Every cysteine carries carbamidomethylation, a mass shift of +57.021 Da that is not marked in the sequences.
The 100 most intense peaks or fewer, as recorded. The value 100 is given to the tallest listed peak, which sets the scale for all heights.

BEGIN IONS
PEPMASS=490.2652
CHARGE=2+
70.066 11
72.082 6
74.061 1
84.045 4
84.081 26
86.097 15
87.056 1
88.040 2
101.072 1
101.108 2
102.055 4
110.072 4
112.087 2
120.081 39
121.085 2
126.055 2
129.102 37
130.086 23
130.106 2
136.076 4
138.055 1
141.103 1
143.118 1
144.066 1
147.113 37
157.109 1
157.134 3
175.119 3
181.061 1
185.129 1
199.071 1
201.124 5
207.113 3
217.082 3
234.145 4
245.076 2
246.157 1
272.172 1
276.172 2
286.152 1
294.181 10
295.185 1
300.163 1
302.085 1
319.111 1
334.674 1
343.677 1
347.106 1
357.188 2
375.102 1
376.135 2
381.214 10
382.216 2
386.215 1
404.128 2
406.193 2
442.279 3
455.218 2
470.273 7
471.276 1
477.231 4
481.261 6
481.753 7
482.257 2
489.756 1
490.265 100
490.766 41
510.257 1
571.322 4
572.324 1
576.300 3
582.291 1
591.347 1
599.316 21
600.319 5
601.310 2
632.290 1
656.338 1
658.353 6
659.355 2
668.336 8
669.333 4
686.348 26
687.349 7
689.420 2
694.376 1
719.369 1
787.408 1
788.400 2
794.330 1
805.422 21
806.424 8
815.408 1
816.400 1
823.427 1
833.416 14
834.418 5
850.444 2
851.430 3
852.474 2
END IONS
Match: REAIESFK
Est. probability: 99%
Calculated mass: 978.5134 Da | Mass error: +2.4 ppm | Intensity explained: 84% | Backbone bonds with an ion: 7 of 7 | Protein match: LD24714p (Prp40, Q9VQK5) | Species: Drosophila melanogaster
Peak labels: 84.05 = Imm-E-H2O, 84.08 = Imm-K-NH3, 86.10 = Imm-L/I, 101.11 = Imm-K, 102.06 = Imm-E, 112.09 = Imm-R-NH3, 120.08 = Imm-F, 121.09 = Imm-F M+1, 129.10 = y1-H2O, 130.09 = y1-NH3, 130.11 = y1-H2O M+1, 147.11 = y1, 157.13 = AI-CO internal, 185.13 = AI internal, 199.07 = ES-H2O internal, 217.08 = ES internal, 276.17 = y2-H2O, 286.15 = b2, 294.18 = y2, 295.19 = y2 M+1, 300.16 = b5^2, 334.67 = b6-H2O^2, 343.68 = b6^2, 357.19 = b3, 381.21 = y3, 382.22 = y3 M+1, 442.28 = a4, 470.27 = b4, 471.28 = b4 M+1, 481.26 = precursor-H2O^2, 481.75 = precursor-NH3^2, 482.26 = precursor-NH3^2 M+1, 490.27 = precursor^2, 490.77 = precursor^2 M+1, 510.26 = y4, 571.32 = a5, 572.32 = a5 M+1, 582.29 = b5-NH3, 599.32 = b5, 600.32 = b5 M+1, 658.35 = a6, 659.36 = a6 M+1, 668.34 = b6-H2O, 686.35 = b6, 687.35 = b6 M+1, 694.38 = y6, 805.42 = a7, 806.42 = a7 M+1, 815.41 = b7-H2O, 823.43 = y7, 833.42 = b7, 834.42 = b7 M+1

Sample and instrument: Sample: Drosophila melanogaster. Experimental condition: material: third instar larvae; genotype: mef2-Gal4 > UAS-Nep4A::roGFP (muscle overexpression of GFP-tagged Nep4); treatment: bait: Nep4A::roGFP; extract: anti-GFP pull-down, on-bead tryptic digest. The peptides come from proteins digested with trypsin. The experiment used Q Exactive as its mass spectrometer.